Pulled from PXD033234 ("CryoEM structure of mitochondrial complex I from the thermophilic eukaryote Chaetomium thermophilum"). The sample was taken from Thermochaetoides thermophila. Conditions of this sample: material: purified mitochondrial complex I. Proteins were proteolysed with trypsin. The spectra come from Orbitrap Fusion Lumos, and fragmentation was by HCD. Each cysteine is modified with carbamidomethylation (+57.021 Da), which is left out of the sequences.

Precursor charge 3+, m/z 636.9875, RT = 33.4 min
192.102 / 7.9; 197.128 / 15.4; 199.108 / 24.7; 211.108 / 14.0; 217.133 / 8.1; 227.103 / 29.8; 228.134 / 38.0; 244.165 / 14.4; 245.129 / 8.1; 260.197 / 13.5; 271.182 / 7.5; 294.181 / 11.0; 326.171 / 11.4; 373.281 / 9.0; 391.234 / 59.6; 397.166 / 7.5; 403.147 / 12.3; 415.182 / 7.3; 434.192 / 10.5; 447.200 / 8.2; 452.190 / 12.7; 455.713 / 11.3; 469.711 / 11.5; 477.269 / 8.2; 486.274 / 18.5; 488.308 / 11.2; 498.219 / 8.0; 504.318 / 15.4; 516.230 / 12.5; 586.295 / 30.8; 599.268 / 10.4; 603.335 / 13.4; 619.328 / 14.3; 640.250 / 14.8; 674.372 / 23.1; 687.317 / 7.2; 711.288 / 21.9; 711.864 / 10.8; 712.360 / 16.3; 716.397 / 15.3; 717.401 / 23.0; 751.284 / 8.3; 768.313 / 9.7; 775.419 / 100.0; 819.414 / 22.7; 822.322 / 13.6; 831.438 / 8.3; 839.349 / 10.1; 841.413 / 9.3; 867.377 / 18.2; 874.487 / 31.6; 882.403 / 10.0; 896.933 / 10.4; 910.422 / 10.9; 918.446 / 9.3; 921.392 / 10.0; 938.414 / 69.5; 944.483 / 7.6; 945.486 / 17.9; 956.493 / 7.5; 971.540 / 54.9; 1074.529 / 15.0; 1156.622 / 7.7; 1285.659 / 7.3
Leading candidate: VQMQHENAPVTADDLIK - 0.99
Modified residues: none; Precursor mass error: -0.2 ppm; Backbone bonds with an ion: 13 of 16; Organism: Chaetomium thermophilum; Measured neutral mass: 1907.941 Da; Order not fixed by the main ion series: V1-Q2, M3-Q4, I16-K17
Peak identities: 197.128 internal PV; 211.108 b2-NH3+; 228.134 b2+; 260.197 y2+; 373.281 y3+; 397.166 internal MQH; 403.147 internal TADD; 415.182 internal ADDL; 434.192 b7++; 452.190 internal HENA; 469.711 b8++; 477.269 y9-H2O++; 486.274 y9++; 488.308 y4+; 599.268 internal PVTADD; 603.335 y5+; 674.372 y6+; 711.864 y13++; 712.360 y13++ isotope; 775.419 y7+; 841.413 y15++; 867.377 b7+; 874.487 y8+; 896.933 y16-NH3++; 910.422 a8+; 921.392 b8-NH3+; 938.414 b8+; 971.540 y9+; 1156.622 y11+; 1285.659 y12+